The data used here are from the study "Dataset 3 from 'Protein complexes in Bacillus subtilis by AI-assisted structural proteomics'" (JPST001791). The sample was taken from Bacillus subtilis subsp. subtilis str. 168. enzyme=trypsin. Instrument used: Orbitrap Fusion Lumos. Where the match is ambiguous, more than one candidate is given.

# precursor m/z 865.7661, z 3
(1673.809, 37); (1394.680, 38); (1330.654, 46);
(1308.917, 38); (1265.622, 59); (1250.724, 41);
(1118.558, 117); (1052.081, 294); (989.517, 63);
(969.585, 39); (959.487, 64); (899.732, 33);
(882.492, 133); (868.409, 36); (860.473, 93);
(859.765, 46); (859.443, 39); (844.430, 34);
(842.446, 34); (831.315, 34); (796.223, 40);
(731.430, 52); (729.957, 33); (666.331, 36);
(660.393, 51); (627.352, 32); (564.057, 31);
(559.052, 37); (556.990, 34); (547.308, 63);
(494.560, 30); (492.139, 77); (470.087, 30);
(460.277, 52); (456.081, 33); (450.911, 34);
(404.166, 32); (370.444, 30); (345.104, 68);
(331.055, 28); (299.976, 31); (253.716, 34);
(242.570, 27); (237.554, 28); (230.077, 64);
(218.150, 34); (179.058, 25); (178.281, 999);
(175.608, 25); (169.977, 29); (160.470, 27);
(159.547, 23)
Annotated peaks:
m/z 1118.558: y10
m/z 860.473: y8
m/z 959.487: b8
m/z 989.517: y9
m/z 547.308: y5
m/z 1265.622: y11
m/z 731.430: y7
m/z 460.277: y4
m/z 660.393: y6
m/z 1330.654: b11
m/z 859.765: prec-H2O+++
m/z 1394.680: y12
m/z 868.409: b14++
m/z 218.150: y2
m/z 844.430: prec-CH4SO+++
Ranking:
1. KM(+15.99)LELDNVELEFEEEALSEIAK (99%)
Chemical formula: C113H183N25O42S
Calculated mass: 2594.2673 Da
Precursor error: +3.5 ppm
Bonds covered: 11 of 21
Taxon: Bacillus subtilis
Neutral mass: 2594.276 Da
Order not fixed by the main ion series: K1-V8, E9-L10, E19-I20, A21-K22